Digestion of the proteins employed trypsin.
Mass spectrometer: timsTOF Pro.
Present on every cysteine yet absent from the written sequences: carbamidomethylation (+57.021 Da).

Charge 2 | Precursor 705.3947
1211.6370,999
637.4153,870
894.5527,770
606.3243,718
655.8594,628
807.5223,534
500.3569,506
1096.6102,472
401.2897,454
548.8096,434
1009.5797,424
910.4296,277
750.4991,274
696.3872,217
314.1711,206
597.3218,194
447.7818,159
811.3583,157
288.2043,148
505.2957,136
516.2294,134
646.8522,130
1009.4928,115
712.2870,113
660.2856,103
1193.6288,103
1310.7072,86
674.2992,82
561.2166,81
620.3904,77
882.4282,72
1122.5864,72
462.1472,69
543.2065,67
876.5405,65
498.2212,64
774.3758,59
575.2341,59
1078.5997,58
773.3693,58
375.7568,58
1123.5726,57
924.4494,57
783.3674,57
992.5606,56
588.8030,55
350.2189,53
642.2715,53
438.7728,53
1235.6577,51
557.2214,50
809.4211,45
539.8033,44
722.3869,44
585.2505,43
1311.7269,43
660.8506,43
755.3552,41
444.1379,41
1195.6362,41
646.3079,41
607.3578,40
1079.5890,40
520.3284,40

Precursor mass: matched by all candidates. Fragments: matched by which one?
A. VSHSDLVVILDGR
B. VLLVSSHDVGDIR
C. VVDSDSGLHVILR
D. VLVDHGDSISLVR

C, sequence VVDSDSGLHVILR. Tally of matched b and y ions: 3 for A, 5 for B, 25 for C and 3 for D.

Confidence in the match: 0.99
Assignments: 288.2043 [y2], 314.1711 [b3], 350.2189 [internal-LHV], 375.7568 [y6(2+)], 401.2897 [y3], 438.7728 [y8-H2O(2+)], 447.7818 [y8(2+)], 498.2212 [b5-H2O], 500.3569 [y4], 505.2957 [y9(2+)], 516.2294 [b5], 539.8033 [y10-H2O(2+)], 548.8096 [y10(2+)], 585.2505 [b6-H2O], 597.3218 [y11-H2O(2+)], 606.3243 [y11(2+)], 620.3904 [y5-NH3], 637.4153 [y5], 642.2715 [b7-H2O], 646.8522 [y12-H2O(2+)], 655.8594 [y12(2+)], 660.2856 [b7], 696.3872 [precursor-H2O(2+)], 750.4991 [y6], 755.3552 [b8-H2O], 773.3693 [b8], 807.5223 [y7], 876.5405 [y8-H2O], 882.4282 [a9], 894.5527 [y8], 910.4296 [b9], 992.5606 [y9-NH3], 1009.4928 [b10], 1009.5797 [y9], 1078.5997 [y10-H2O], 1079.5890 [y10-NH3], 1096.6102 [y10], 1122.5864 [b11], 1193.6288 [y11-H2O], 1211.6370 [y11], 1235.6577 [b12], 1310.7072 [y12]